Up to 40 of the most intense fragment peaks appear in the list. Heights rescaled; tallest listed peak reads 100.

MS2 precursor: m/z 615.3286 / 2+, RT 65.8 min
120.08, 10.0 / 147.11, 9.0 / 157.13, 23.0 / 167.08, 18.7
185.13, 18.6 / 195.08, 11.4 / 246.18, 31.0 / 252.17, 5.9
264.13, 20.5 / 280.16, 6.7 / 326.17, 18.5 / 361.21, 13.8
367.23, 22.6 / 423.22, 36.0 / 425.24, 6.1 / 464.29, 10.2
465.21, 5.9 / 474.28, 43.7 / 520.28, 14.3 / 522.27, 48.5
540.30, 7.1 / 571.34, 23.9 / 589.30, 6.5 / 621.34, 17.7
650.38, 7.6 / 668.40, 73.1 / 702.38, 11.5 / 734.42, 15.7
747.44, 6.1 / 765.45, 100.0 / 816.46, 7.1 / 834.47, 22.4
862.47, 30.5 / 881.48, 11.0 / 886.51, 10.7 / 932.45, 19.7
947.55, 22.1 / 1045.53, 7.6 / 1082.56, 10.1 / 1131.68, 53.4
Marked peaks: y1 +K 147.11, y2 +V 246.18, y3 +D 361.21, y5 +PI 571.34, y6 +P 668.40, y7 +P 765.45, y8 +S(+79.97) 932.45, y9 +L 1045.53, b2 +AL 185.13, b4 +LS(+79.97) 465.21, y6-H2O 650.38, y7-H2O 747.44, y8-H3PO4 834.47, y9-H3PO4 947.55, y9-H3PO4^2 474.28, b4-H3PO4 367.23, b5-H3PO4 464.29, b9-H3PO4 886.51, a2 157.13, int PID 326.17, int PPID 423.22, int PIDV 425.24, int PPPID 520.28
Peptide call: ALLS(+79.97)PPPIDVK [0.99]
Mods: phosphorylation on S4 | Formula: C54H93N12O18P | Intensity explained: 65% | Bonds covered: 8 of 10 | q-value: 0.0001

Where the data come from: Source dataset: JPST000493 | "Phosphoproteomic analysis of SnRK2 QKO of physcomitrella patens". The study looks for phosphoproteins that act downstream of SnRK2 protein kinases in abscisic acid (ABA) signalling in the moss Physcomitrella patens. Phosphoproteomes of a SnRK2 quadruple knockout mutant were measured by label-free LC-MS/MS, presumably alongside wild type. Conditions of this sample: organism: Physcomitrella patens. The digestion used trypsin. Run on TripleTOF 5600.